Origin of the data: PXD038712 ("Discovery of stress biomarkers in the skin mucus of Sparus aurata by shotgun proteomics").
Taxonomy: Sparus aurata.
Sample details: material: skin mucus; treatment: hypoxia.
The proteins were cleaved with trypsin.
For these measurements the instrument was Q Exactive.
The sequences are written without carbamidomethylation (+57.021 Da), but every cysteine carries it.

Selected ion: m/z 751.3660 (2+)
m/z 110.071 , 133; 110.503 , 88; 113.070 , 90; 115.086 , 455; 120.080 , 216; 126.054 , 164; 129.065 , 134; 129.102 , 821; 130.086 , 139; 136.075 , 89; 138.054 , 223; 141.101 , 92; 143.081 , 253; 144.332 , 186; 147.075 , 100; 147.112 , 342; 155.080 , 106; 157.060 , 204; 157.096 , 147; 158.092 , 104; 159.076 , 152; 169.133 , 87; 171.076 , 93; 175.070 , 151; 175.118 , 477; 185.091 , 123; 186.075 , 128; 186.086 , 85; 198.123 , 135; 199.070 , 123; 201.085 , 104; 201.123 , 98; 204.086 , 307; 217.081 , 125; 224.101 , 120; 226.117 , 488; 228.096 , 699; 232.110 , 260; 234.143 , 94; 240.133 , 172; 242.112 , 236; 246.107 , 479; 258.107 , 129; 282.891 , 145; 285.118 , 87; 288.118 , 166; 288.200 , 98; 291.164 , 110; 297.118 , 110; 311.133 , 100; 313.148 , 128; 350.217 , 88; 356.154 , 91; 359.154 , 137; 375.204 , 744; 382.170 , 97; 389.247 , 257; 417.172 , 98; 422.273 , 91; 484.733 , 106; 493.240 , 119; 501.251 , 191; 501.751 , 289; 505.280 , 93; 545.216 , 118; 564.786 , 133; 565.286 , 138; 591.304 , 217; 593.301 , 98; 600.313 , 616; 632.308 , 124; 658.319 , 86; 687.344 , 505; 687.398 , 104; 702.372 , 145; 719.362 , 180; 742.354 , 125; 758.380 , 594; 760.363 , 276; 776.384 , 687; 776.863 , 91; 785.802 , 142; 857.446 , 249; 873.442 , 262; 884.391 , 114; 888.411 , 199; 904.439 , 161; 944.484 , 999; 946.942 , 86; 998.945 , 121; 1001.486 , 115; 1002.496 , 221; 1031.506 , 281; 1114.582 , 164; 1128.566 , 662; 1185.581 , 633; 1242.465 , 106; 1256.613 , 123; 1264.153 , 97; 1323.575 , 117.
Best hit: SSAAGPSSVASPQPMK (confidence 0.99)
Error: -4.5 ppm
Backbone bonds with an ion: 12 of 15
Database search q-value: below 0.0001
Protein: Cyclin-K (CCNK, A0A671V1P5)
Position in protein: 4-19
Organism: Sparus aurata
Order not fixed by the main ion series: P12-Q13, P14-M15
Assigned peaks: 147.11 [y1]; 375.20 [y3]; 600.31 [y5]; 687.34 [y6]; 758.38 [y7]; 857.45 [y8]; 944.48 [y9]; 1031.51 [y10]; 1128.57 [y11]; 564.79 [y11^2]; 1185.58 [y12]; 593.30 [y12^2]; 1256.61 [y13]; 175.07 [b2]; 246.11 [b3]; 129.10 [y1-H2O]; 130.09 [y1-NH3]; 157.06 [b2-H2O]; 228.10 [b3-H2O]; 356.15 [b5-H2O]; 147.08 [a2]; 742.35 [precursor-H2O^2]; 224.10 [internal GPS-H2O]; 226.12 [internal AGP]; 242.11 [internal GPS]; 313.15 [internal SPQ]; 565.29 [y11^2 isotope]
Looks chimeric with: ASTEGIAIQGQQGSR, charge 2, m/z 751.88; its peaks: 159.08 [b2]; 175.12 [y1]; 632.31 [y6]; 760.36 [y7]; 873.44 [y8]; 1114.58 [y11]